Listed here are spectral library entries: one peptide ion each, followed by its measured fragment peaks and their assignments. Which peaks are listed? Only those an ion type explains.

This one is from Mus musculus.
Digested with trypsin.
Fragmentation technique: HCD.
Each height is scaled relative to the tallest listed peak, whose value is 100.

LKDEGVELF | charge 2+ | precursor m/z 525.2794
ion 102.06: 9 [imm(E)], ion 120.08: 100 [imm(F)], ion 129.10: 26 [internal GV-CO], ion 157.10: 3 [internal GV]
ion 166.09: 96 [y1], ion 215.14: 8 [internal EL-CO], ion 225.12: 3 [internal EL-H2O], ion 229.12: 2 [internal VE]
ion 242.19: 4 [b2], ion 243.13: 6 [internal EL], ion 244.13: 4 [internal KD], ion 245.08: 5 [internal DE]
ion 268.13: 3 [internal EGV-H2O], ion 279.17: 19 [y2], ion 286.14: 7 [internal EGV], ion 302.10: 11 [internal DEG]
ion 355.16: 4 [internal KDE-H2O], ion 357.21: 6 [b3], ion 373.17: 8 [internal KDE], ion 399.22: 2 [internal GVEL]
ion 401.17: 16 [internal DEGV], ion 468.24: 4 [b4-H2O], ion 486.26: 4 [b4], ion 543.28: 3 [b5]
ion 614.35: 4 [a6], ion 624.33: 2 [b6-H2O], ion 642.34: 13 [b6], ion 743.39: 4 [a7]
ion 753.38: 8 [b7-H2O], ion 771.39: 26 [b7], ion 856.48: 2 [a8], ion 866.45: 3 [b8-H2O]
ion 884.47: 5 [b8]
Probability: 0.99

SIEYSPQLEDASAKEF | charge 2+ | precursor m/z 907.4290
ion 101.07: 6 [imm(Q)], ion 102.06: 6 [imm(E)], ion 120.08: 6 [imm(F)], ion 136.08: 11 [imm(Y)]
ion 166.09: 2 [y1], ion 173.13: 100 [a2], ion 185.09: 3 [internal SP], ion 200.14: 7 [internal AK]
ion 201.12: 59 [b2], ion 215.14: 4 [internal IE-CO], ion 223.11: 3 [internal YS-CO], ion 225.12: 3 [internal IE-H2O]
ion 226.12: 21 [internal PQ], ion 242.15: 3 [internal QL], ion 243.13: 7 [internal IE], ion 251.10: 6 [internal YS]
ion 265.12: 13 [internal EY-CO], ion 275.10: 7 [internal EY-H2O], ion 277.12: 11 [y2-H2O], ion 287.17: 2 [internal SAK]
ion 293.11: 10 [internal EY], ion 312.15: 5 [b3-H2O], ion 313.15: 3 [internal SPQ], ion 330.17: 45 [b3]
ion 339.20: 9 [internal PQL], ion 362.13: 13 [internal EYS-H2O], ion 380.15: 5 [internal EYS], ion 416.21: 3 [internal SAKE]
ion 423.22: 14 [y3], ion 426.24: 3 [internal SPQL], ion 468.24: 8 [internal PQLE], ion 493.23: 5 [b4]
ion 494.26: 5 [y4], ion 562.25: 4 [b5-H2O], ion 580.26: 4 [b5], ion 581.30: 8 [y5]
ion 583.27: 13 [internal PQLED], ion 609.29: 3 [y11-NH3++], ion 617.80: 13 [y11++], ion 652.33: 9 [y6]
ion 654.31: 4 [internal PQLEDA], ion 661.32: 1 [y12++], ion 767.36: 7 [y7], ion 878.39: 2 [y8-H2O]
ion 896.40: 8 [y8], ion 1009.48: 10 [y9], ion 1216.58: 4 [y11-H2O], ion 1234.59: 39 [y11]
ion 1321.62: 16 [y12], ion 1484.69: 6 [y13], ion 1613.73: 3 [y14]
Probability: 0.99

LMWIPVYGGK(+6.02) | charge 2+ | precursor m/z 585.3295
ion 104.05: 6 [imm(M)], ion 135.12: 11 [y1-H2O], ion 136.08: 15 [imm(Y)], ion 153.13: 6 [y1]
ion 159.09: 66 [imm(W)], ion 192.14: 4 [y2-H2O], ion 210.15: 5 [y2], ion 217.14: 50 [a2]
ion 245.13: 19 [b2], ion 267.18: 17 [y3], ion 360.19: 8 [internal PVY], ion 430.24: 43 [y4]
ion 431.21: 12 [b3], ion 474.23: 2 [internal PVYGG], ion 529.31: 3 [y5], ion 626.36: 100 [y6]
ion 739.45: 14 [y7], ion 925.53: 12 [y8]
Probability: 0.99

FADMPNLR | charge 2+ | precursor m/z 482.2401
ion 104.05: 2 [imm(M)], ion 120.08: 100 [imm(F)], ion 158.09: 1 [y1-NH3], ion 175.12: 8 [y1]
ion 191.12: 29 [a2], ion 212.10: 3 [internal PN], ion 219.11: 13 [b2], ion 250.15: 1 [y4++]
ion 271.18: 1 [y2-NH3], ion 288.20: 1 [y2], ion 325.19: 2 [internal PNL], ion 334.14: 20 [b3]
ion 385.22: 1 [y3-NH3], ion 402.25: 1 [y3], ion 499.30: 28 [y4], ion 613.31: 1 [y5-NH3]
ion 630.34: 30 [y5], ion 728.34: 1 [y6-NH3], ion 745.37: 27 [y6], ion 816.40: 10 [y7]
Probability: 0.99

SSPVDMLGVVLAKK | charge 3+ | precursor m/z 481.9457
ion 104.05: 11 [imm(M)], ion 129.10: 85 [y1-H2O], ion 130.09: 11 [y1-NH3], ion 147.08: 100 [a2]
ion 147.11: 26 [y1], ion 175.07: 58 [b2], ion 230.17: 3 [y4++], ion 256.17: 8 [internal GVV]
ion 257.20: 5 [y2-H2O], ion 275.21: 28 [y2], ion 279.70: 18 [y5++], ion 312.15: 69 [internal PVD]
ion 313.22: 5 [internal LAK], ion 346.14: 5 [internal VDM], ion 346.24: 42 [y3], ion 360.16: 5 [internal DML]
ion 369.25: 6 [internal LGVV], ion 412.29: 6 [internal VLAK], ion 414.29: 6 [y8++], ion 417.18: 6 [internal DMLG]
ion 423.92: 9 [y12+++], ion 424.26: 10 [y12+++ isotope], ion 443.20: 33 [internal PVDM], ion 459.33: 60 [y4]
ion 537.33: 10 [y10++], ion 556.28: 10 [internal PVDML], ion 558.40: 56 [y5], ion 586.86: 5 [y11++]
ion 587.36: 5 [y11++ isotope], ion 613.30: 23 [internal PVDMLG], ion 635.38: 21 [y12++], ion 657.46: 10 [y6]
ion 714.49: 54 [y7], ion 827.57: 18 [y8], ion 958.61: 7 [y9], ion 1073.64: 29 [y10]
ion 1172.70: 6 [y11]
Probability: 0.99

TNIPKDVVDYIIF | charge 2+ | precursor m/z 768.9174
ion 120.08: 47 [imm(F)], ion 136.08: 100 [imm(Y)], ion 166.09: 14 [y1], ion 216.10: 45 [b2]
ion 279.17: 28 [y2], ion 329.18: 12 [b3], ion 341.18: 6 [internal PKD], ion 392.18: 2 [internal DYI]
ion 491.76: 6 [b9++], ion 539.32: 10 [internal PKDVV], ion 573.29: 3 [b10++], ion 654.34: 22 [internal PKDVVD]
ion 867.49: 3 [b8], ion 982.52: 49 [b9], ion 1145.59: 24 [b10], ion 1258.66: 7 [b11]
Probability: 0.98